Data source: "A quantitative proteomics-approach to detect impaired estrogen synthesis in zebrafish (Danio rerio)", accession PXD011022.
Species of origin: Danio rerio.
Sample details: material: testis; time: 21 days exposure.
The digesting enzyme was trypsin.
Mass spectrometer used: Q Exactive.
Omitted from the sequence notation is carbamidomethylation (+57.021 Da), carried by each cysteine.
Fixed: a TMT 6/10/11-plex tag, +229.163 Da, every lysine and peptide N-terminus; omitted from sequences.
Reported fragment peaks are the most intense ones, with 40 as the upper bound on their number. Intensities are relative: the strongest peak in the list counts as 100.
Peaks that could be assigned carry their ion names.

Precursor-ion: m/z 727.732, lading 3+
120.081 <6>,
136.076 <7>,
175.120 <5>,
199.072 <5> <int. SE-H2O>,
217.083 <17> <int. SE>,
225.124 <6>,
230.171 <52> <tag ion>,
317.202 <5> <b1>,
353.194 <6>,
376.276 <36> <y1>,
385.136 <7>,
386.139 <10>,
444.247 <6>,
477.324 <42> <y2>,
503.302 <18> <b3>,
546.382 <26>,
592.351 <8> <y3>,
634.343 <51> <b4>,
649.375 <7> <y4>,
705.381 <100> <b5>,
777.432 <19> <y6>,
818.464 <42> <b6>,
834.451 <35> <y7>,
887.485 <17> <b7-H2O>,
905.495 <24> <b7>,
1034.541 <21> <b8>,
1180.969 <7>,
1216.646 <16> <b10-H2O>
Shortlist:
1) SVSMALSELSLGAGGDTK (almost certain)
Mods: only the fixed ones | Monoisotopic mass: 2180.1764 Da | Intensity explained: 85% | Order not shown by the fragments: V2-S3, L9-L11, A13-G14